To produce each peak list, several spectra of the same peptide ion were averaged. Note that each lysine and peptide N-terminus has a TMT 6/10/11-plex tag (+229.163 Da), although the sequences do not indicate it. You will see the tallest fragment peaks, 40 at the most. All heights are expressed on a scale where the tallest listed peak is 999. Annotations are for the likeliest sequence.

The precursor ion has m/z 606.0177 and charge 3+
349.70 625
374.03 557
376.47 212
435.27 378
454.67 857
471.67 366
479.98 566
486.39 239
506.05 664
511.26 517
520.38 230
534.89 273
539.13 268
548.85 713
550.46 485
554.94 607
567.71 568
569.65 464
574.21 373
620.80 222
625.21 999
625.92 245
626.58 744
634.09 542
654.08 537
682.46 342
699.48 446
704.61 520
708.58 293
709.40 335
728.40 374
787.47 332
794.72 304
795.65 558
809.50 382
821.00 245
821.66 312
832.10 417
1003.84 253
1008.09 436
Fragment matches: y4 at 550.46 | y6 at 708.58 | b5 at 682.46 | b9++ at 554.94 | b11++ at 634.09 | b12++ at 699.48 | b14++ at 821.66 | b8-H2O at 1003.84 | y8++ or b7++ at 454.67 | y9++ or b8++ at 511.26 | b6 or y7 at 795.65
Best hit: ANPVALLLSSAMMLR (90%)
PTMs: only the fixed ones
Formula: C77[13C]4H143N20[15N]O21S2
Calculated monoisotopic mass: 1815.0313 Da
Intensity explained: 29%
Cleavages seen: 5 of 14
Residues whose order the peaks leave open: A1-A5, L6-S9, S10-A11, M13-L14

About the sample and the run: Source organism: Zea mays. These are CID spectra. Fragment m/z values are accurate only to about 0.5.